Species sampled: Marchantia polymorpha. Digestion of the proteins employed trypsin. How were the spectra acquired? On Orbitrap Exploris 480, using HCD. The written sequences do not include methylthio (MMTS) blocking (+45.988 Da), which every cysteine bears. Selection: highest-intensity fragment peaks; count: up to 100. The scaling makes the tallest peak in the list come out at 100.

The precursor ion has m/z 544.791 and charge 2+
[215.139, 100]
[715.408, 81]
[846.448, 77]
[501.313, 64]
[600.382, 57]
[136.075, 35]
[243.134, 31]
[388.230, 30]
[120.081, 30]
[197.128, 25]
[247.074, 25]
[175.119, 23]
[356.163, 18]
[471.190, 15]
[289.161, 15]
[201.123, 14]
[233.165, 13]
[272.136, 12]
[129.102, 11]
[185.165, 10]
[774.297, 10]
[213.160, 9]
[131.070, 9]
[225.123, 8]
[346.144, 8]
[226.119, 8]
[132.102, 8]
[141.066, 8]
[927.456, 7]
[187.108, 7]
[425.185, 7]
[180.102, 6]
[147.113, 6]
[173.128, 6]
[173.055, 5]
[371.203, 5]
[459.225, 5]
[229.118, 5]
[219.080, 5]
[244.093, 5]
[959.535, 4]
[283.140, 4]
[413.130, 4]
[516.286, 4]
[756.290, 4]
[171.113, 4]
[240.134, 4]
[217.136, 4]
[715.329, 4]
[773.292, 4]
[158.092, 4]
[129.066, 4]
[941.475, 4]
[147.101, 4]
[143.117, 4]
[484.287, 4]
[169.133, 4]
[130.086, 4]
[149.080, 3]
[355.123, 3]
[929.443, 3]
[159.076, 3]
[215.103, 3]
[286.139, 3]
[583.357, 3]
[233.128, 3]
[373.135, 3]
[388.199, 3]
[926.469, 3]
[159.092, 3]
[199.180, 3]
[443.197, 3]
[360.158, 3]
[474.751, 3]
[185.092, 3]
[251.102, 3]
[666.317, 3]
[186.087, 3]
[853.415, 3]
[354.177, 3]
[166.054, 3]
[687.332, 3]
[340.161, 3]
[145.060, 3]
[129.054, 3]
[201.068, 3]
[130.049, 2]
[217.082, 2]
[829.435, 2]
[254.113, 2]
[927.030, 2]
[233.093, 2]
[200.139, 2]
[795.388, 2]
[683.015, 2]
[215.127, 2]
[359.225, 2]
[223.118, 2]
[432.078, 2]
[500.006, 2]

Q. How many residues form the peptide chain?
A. It contains 9 residues.

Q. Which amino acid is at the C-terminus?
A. R, arginine.

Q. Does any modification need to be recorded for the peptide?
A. Nope.

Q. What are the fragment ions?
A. 158.092 is y1-NH3; 175.119 is y1; 185.165 is VL-CO internal; 187.108 is DV-CO internal; 213.160 is VL internal; 215.103 is DV internal; 215.139 is a2; 219.080 is MD-CO internal; 225.123 is b2-H2O; 243.134 is b2; 247.074 is MD internal; 272.136 is y2-NH3; 289.161 is y2; 346.144 is MDV internal; 356.163 is b3-H2O; 360.158 is LMD internal; 371.203 is y3-NH3; 388.230 is y3; 459.225 is LMDV internal; 471.190 is b4-H2O; 484.287 is y4-NH3; 501.313 is y4; 583.357 is y5-NH3; 600.382 is y5; 715.408 is y6; 846.448 is y7; 959.535 is y8

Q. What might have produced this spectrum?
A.
#1 ELMDVLVNR, probability 99%

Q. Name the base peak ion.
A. Assignment for m/z 215.139: a2, i.e. the first 2 residues (EL), charge 1+, minus CO.

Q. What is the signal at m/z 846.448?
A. The signal at m/z 846.448 corresponds to y7, namely the last 7 residues (MDVLVNR), charge 1+.

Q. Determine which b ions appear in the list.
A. b2.